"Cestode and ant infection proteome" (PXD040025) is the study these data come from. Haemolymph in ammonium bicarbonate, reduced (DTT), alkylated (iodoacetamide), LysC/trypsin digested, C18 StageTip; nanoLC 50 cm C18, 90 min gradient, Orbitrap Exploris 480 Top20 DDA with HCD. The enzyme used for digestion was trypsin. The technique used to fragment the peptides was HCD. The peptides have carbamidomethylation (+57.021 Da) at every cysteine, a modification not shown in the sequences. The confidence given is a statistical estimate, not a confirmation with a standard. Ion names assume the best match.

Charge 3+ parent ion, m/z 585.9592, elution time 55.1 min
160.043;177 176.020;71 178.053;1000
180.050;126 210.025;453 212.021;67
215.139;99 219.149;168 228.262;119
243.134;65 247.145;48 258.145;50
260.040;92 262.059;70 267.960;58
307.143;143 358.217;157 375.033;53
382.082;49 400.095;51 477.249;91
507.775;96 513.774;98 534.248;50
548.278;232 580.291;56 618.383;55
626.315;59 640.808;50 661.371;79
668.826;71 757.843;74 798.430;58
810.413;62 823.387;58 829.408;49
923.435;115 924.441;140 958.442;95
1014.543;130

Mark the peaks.
307.143 = y_2, 477.249 = y_4, 580.291 = p-NH3^3, 661.371 = y_6, 668.826 = b_12^2, 757.843 = y_13^2, 798.430 = y_7, 829.408 = b_7, 958.442 = b_8

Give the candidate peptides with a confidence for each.
KLEEEAEEHLAGLCK 99%

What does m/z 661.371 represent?
m/z 661.371 is y_6: the last 6 residues (LAGLCK), charge 1+.

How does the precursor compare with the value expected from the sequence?
That is an error of +2.8 ppm, since the calculated m/z is 585.9576.

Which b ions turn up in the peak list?
b7, b8 and b12.